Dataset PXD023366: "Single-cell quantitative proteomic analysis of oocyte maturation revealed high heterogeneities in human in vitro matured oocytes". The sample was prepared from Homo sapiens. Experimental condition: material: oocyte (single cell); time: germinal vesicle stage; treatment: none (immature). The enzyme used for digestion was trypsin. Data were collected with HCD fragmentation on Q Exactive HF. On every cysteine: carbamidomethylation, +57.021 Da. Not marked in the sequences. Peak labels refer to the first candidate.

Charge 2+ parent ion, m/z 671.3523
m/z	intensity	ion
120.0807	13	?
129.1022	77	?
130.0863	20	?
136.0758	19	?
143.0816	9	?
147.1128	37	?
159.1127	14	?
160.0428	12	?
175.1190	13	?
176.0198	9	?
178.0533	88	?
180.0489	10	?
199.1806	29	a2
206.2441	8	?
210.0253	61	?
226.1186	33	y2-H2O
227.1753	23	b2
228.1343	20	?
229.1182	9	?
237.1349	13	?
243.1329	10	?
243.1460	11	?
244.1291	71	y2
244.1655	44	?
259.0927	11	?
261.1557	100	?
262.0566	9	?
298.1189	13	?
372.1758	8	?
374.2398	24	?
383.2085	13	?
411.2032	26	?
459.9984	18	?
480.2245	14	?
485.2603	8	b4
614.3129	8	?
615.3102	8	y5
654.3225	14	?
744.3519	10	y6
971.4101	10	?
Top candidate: LLEEIEEKNPQ, 0.99
Chemical formula: C58H96N14O22
Calculated monoisotopic mass: 1340.6824 Da
Precursor mass error: +5.7 ppm
Bonds covered: 5 of 10
Observed mass: 1340.690 Da